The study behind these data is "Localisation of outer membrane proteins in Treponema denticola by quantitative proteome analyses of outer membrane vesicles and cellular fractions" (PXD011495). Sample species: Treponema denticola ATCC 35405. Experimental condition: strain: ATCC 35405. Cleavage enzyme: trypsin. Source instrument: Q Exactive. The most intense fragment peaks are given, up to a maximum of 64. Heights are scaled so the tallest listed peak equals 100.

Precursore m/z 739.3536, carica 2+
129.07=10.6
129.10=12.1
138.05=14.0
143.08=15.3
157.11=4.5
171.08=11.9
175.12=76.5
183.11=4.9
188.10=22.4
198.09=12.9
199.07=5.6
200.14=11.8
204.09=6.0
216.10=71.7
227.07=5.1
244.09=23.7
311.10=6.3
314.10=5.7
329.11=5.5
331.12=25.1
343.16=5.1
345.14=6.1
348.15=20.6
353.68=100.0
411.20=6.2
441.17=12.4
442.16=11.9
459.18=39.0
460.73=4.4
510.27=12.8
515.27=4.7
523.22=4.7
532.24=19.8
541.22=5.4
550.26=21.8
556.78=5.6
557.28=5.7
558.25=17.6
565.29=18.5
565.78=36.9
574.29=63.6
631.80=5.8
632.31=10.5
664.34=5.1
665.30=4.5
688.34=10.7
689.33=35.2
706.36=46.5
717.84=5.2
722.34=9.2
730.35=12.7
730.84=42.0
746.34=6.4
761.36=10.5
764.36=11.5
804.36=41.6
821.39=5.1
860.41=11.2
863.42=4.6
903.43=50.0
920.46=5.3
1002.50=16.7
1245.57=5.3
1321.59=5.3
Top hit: NTDQVVDSSSNRR
Probability correct: 99%
Runners-up: none
Modified residues: none | Precursor mass error: +0.6 ppm | Intensity explained: 77%
Peak identities:
  157.11 y1-H2O
  175.12 y1
  188.10 a2
  198.09 b2-H2O
  199.07 b2-NH3
  216.10 b2
  244.09 DQ internal
  314.10 b3-NH3
  331.12 b3
  343.16 DQV internal
  345.14 TDQ internal
  353.68 y6(2+)
  411.20 y7(2+)
  441.17 b4-H2O
  442.16 b4-NH3
  459.18 b4
  460.73 y8(2+)
  510.27 y9(2+)
  515.27 y4-NH3
  541.22 b5-NH3
  558.25 b5
  565.29 y10-H2O(2+)
  565.78 y10-NH3(2+)
  574.29 y10(2+)
  631.80 y11(2+)
  688.34 y6-H2O
  689.33 y6-NH3
  706.36 y6
  730.35 p-H2O(2+)
  730.84 p-NH3(2+)
  804.36 y7-NH3
  821.39 y7
  903.43 y8-NH3
  920.46 y8
  1002.50 y9-NH3
  1245.57 y11-NH3